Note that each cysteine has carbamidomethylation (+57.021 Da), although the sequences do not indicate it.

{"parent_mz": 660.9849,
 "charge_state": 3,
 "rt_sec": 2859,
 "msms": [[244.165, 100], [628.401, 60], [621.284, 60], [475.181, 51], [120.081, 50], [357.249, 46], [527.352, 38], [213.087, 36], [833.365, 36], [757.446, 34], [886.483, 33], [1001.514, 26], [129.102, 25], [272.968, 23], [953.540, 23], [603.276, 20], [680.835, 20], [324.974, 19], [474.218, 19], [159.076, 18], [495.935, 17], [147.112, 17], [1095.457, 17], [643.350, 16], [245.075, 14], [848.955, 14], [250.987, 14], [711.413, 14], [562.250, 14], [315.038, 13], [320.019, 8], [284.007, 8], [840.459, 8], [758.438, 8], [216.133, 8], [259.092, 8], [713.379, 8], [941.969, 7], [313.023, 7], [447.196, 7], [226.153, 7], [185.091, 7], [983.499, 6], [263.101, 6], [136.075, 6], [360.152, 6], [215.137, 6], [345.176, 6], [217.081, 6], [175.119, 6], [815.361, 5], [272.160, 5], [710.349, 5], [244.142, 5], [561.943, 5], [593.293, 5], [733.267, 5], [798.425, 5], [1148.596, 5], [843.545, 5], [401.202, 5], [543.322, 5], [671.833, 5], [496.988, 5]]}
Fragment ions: 147.112 -> y1, 244.165 -> y2, 357.249 -> y3, 527.352 -> y5, 628.401 -> y6, 757.446 -> y7, 886.483 -> y8, 1001.514 -> y9, 1148.596 -> y10, 680.835 -> y12^2, 216.133 -> b2, 345.176 -> b3, 474.218 -> b4, 621.284 -> b5, 833.365 -> b7, 1095.457 -> b9, 129.102 -> y1-18, 226.153 -> y2-18, 983.499 -> y9-18, 671.833 -> y12-18^2, 603.276 -> b5-18, 815.361 -> b7-18, 593.293 -> a5, 159.076 -> TG internal, 185.091 -> PD-28 internal, 213.087 -> PD internal, 217.081 -> DE-28 internal, 245.075 -> DE internal, 259.092 -> EE internal, 263.101 -> DF internal, 272.160 -> TGI internal, 360.152 -> FPD internal, 401.202 -> ETGI internal, 475.181 -> PDFD internal, 733.267 -> PDFDEE internal, 120.081 -> Imm-F
Hits:
#1 SKEEFPDFDEETGILPK 99%
Modified residues: none | Molecular formula: C89H133N19O32 | Precursor mass error: -1.8 ppm | Matched intensity: 74% | Source protein: ATP-dependent RNA helicase DHX8 (DHX8, Q14562) | Protein positions: 412-428 | Protein's organism: Homo sapiens | Measured neutral mass: 1979.933 Da | Residues whose order the peaks leave open: S1-K2, P6-D7, G13-I14

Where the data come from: Sample species: Homo sapiens. Fragmentation used: HCD.